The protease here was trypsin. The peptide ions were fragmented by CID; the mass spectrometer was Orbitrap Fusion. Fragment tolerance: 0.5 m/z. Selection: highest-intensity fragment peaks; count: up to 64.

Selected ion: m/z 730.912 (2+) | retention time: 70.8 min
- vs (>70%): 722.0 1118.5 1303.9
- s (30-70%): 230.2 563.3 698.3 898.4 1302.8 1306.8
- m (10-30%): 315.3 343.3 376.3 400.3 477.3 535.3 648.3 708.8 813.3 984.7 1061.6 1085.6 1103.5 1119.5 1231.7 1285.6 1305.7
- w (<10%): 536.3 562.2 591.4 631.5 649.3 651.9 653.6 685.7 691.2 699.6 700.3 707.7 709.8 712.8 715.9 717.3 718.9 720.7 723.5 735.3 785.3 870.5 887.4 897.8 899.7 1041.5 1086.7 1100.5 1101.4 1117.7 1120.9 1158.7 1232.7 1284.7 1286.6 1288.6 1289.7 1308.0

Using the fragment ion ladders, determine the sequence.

The precursor is at m/z 730.912, its charge is 2+, and its neutral mass is 1459.809 Da.

Stepping through the y ions from the C-terminus, beginning from water plus a proton (19.018):
y1 376.3: +357.3 = K(+229.16)
y2 477.3: +101.0 = T
y3 591.4: +114.1 = N
y4 648.3: +56.9 = G
y5 735.3: +87.0 = S
y6 898.4: +163.1 = Y
y7 1061.6: +163.2 = Y
y8 1118.5: +56.9 = G
Difference between MH+ and the last y ion: 342.3 = L/I with the terminal +229.16

b ladder from the N-terminus, baseline proton = 1.007:
b1 343.3: +342.3 = L/I with the terminal +229.16
b2 400.3: +57.0 = G
b3 563.3: +163.0 = Y
b5 813.3: +250.0 = maybe H + L/I, or S + Y; order not shown
b6 870.5: +57.2 = G
b8 1085.6: +215.1 = maybe N + T, or Q + S; order not shown
Final b -> MH+ less water: 357.2 = K(+229.16)

Assigned peptide [TMT6plex]-IGYYSGNTK[TMT6plex], theoretical mass 1459.808 Da. The mass differences alone cannot distinguish L from I.

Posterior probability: 0.99
Fragment annotation:
mz,ion
376.3,y1
477.3,y2
591.4,y3
648.3,y4
735.3,y5
898.4,y6
1061.6,y7
1118.5,y8
343.3,b1
400.3,b2
563.3,b3
813.3,b5
870.5,b6
1085.6,b8
1100.5,y8-H2O
1101.4,y8-NH3
315.3,a1
535.3,a3
722.0,precursor-H2O 2+
649.3,y4 isotope
1086.7,b8 isotope
1119.5,y8 isotope